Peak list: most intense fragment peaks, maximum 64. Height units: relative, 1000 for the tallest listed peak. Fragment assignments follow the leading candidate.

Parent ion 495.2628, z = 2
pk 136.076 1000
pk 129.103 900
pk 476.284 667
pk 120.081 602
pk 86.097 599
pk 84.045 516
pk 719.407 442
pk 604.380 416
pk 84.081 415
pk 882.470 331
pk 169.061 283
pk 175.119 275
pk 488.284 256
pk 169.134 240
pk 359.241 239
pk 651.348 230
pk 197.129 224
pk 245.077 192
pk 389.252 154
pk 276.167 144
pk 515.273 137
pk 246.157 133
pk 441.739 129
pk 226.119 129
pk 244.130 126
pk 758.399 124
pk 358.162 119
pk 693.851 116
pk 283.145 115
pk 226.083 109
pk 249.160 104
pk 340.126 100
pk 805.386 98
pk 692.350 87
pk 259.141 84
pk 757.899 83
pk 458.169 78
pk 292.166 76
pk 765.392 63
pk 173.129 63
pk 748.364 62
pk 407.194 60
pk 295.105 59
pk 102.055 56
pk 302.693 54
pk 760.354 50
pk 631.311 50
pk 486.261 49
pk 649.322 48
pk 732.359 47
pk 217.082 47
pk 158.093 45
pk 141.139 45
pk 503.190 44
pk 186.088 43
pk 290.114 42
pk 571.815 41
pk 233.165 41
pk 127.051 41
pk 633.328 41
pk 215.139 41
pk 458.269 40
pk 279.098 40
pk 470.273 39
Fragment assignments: none
Interpretation: unassigned
Precursor neutral mass: 988.511 Da

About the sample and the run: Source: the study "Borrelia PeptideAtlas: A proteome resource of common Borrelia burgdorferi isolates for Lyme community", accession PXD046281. The sample derives from Borreliella burgdorferi. Sample conditions: run type: fraction series; strain: B31-5A4; extract: total proteome, high pH reversed-phase fractionation; fraction: fraction 6.